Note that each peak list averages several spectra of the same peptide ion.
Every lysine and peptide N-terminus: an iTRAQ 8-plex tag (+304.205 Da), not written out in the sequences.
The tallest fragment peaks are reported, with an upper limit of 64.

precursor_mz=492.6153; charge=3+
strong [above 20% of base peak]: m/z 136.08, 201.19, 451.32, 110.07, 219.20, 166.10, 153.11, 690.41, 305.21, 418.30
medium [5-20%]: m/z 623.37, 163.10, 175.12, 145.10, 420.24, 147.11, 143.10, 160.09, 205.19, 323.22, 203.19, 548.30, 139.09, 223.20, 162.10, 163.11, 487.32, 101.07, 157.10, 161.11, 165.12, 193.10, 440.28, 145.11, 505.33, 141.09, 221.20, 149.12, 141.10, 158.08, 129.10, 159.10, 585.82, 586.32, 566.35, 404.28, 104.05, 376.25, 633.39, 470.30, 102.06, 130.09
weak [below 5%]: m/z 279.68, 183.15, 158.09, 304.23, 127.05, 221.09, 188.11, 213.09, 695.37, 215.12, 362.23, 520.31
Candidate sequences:
- ISAGGYGDK: secure
PTMs: only the fixed ones; Elemental formula: C51[13C]14H106N16[15N]2O20; Monoisotopic mass: 1474.8241 Da; Cleavages seen: 7 of 8; Source protein: Transcriptional regulatory protein RcsB (rcsB, P0DMC7); Protein positions: 141-149; Residues whose order the peaks leave open: A3-G4
Assignments:
136.08	Imm-Y
305.21	intact tag
418.30	b1+
451.32	y1+
487.32	b2-H2O+
505.33	b2+
566.35	y2+
623.37	y3+
633.39	b4+
690.41	b5+

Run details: Sample: Escherichia coli. Peptide fragmentation: HCD.